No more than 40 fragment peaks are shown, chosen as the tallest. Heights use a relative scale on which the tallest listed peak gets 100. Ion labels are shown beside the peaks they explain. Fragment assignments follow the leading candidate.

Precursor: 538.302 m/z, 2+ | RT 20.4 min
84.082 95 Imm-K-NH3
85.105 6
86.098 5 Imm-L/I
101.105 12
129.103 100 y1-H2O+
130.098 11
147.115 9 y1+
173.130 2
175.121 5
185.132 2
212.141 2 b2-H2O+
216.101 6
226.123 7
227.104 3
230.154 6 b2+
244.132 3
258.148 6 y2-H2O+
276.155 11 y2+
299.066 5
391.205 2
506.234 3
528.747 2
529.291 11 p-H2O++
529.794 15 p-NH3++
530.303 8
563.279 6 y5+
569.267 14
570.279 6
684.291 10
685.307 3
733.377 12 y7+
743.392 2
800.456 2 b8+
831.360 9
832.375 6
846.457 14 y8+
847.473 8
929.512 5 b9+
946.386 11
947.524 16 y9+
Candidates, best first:
1) KTLGLTGEEK: 90%
Molecular formula: C46H82N12O17 | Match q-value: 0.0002 | From protein: Aconitate hydratase A (acnA, P25516) | Taxon: Escherichia coli | Measured neutral mass: 1074.589 Da | Order not shown by the fragments: G4-L5, T6-E8

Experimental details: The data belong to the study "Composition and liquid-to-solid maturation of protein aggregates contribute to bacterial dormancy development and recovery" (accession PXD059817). Sample origin: Escherichia coli. Cells lysed by homogenizer and sonication; aggregate pellet washed with Triton X-100/deoxycholate, solubilized in 8 M urea, reduced, alkylated, trypsin digested, C18 cleaned; nano-LC C18 reverse phase, Q Exactive HF positive mode DDA top 10. Sample details: material: cells; extract: insoluble protein aggregates (detergent-washed pellet). Enzyme: trypsin. Acquisition instrument: Q Exactive HF.